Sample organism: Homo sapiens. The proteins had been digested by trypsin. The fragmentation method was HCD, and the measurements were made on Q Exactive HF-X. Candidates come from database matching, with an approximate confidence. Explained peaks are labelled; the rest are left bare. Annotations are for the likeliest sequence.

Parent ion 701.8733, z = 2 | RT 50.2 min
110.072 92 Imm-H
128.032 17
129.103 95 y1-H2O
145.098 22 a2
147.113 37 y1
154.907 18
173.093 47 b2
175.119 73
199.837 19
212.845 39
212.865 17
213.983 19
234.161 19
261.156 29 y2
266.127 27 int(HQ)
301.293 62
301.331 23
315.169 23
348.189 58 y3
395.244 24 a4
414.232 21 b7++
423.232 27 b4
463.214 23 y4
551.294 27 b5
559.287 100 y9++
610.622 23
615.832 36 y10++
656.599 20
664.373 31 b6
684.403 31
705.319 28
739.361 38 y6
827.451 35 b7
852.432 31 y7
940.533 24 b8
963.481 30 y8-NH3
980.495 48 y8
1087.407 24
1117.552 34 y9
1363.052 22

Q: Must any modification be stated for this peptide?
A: No reportable modification.

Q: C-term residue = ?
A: Lysine (K).

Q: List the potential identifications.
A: TAIHQLYLDSNK - 0.99